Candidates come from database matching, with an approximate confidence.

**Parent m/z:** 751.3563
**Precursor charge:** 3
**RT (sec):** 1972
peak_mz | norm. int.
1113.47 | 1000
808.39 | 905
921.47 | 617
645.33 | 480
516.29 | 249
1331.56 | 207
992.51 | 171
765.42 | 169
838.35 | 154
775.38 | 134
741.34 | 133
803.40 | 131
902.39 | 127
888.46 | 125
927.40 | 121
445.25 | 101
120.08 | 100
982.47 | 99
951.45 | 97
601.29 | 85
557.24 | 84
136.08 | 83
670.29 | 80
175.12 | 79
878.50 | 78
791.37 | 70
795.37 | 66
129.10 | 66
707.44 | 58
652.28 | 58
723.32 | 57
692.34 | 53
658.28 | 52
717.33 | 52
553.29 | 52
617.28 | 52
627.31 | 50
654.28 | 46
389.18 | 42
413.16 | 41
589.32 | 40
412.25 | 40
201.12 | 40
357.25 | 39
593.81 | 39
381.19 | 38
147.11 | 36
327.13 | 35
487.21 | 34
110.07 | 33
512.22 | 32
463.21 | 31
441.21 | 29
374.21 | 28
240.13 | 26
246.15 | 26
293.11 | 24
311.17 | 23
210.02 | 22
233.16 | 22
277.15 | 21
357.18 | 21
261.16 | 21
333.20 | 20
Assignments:
120.08 → F immonium
136.08 → Y immonium
175.12 → y1
240.13 → b2-H2O
246.15 → y2
277.15 → LY internal
293.11 → YE internal
357.18 → y3-NH3
374.21 → y3
413.16 → PEAD internal
445.25 → y4
516.29 → y5
557.24 → b11 2+
627.31 → y6-H2O
645.33 → y6
723.32 → b7-H2O
741.34 → b7
791.37 → y7-NH3
795.37 → b15-H2O 2+
808.39 → y7
921.47 → y8
927.40 → b9
992.51 → y9
1113.47 → b11
1331.56 → b13
Likeliest peptide: KEPEADAADADFALYEAAQAR (prob. 99%)
Precursor mass error: +3.4 ppm
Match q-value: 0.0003
From protein: Upf1 domain-containing protein (PPAR00522_LOCUS6496, A0A7S0YDA7)
Position in protein: 274-294

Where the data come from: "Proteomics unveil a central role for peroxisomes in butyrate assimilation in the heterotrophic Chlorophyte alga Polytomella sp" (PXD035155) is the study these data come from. The specimen is from Polytomella sp. SAG 198.80. The sample: strain: SAG 198.80; material: cells; medium: HBP medium with butyrate (1 gC/L); time: exponential growth phase. Proteolysis: trypsin. Instrument for these spectra: Q Exactive HF.